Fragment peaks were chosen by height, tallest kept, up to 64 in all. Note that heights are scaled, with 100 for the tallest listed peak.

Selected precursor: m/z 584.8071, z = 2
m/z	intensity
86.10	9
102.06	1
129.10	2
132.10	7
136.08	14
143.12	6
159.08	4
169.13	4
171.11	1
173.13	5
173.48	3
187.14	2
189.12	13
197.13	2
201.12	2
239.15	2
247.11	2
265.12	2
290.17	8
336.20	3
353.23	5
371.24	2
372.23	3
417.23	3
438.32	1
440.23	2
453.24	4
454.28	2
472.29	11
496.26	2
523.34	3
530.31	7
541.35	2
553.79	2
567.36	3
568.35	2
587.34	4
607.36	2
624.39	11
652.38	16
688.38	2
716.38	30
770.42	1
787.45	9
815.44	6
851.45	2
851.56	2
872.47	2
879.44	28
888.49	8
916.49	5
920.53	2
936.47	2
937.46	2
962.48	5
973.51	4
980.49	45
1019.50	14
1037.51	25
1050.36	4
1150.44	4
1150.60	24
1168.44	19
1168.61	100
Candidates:
  RM[Oxidation]ILGEYTGL (prob. 0.99)
PTMs: oxidation on M2 | Formula: C51H85N13O16S | Monoisotopic mass: 1167.5958 Da | Intensity explained: 71% | Bond coverage: 7 of 9 | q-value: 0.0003 | Protein match: Solute carrier family 35 member E2B (SLC35E2B, P0CK96) | Taxon: Homo sapiens | Neutral mass: 1167.600 Da
Assignments: 132.10: y1 | 189.12: y2 | 290.17: y3 | 453.24: y4 | 417.23: b3 | 530.31: b4 | 587.34: b5 | 716.38: b6 | 879.44: b7 | 440.23: b7^2 | 980.49: b8 | 1037.51: b9 | 171.11: y2-H2O | 353.23: b3-CH4SO | 523.34: b5-CH4SO | 652.38: b6-CH4SO | 815.44: b7-CH4SO | 916.49: b8-CH4SO | 962.48: b8-H2O | 973.51: b9-CH4SO | 1019.50: b9-H2O | 688.38: a6 | 851.45: a7 | 1168.61: prec | 159.08: TG internal | 247.11: YT-H2O internal | 265.12: YT internal | 86.10: imm(L/I) | 102.06: imm(E) | 136.08: imm(Y)

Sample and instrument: Sample source (organism): Homo sapiens. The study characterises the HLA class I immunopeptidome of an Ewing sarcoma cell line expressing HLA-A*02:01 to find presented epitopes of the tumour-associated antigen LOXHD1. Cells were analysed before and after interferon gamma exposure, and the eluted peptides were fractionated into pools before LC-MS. Conditions of this sample: run type: fraction series; strain: SK-N-MC expressing HLA-A*02:01; material: cells; health: Ewing sarcoma; treatment: untreated; extract: HLA class I peptides (bb7.2 immunoprecipitation); fraction: 7. The samples were not digested with a protease. Instrument for these spectra: Orbitrap Fusion.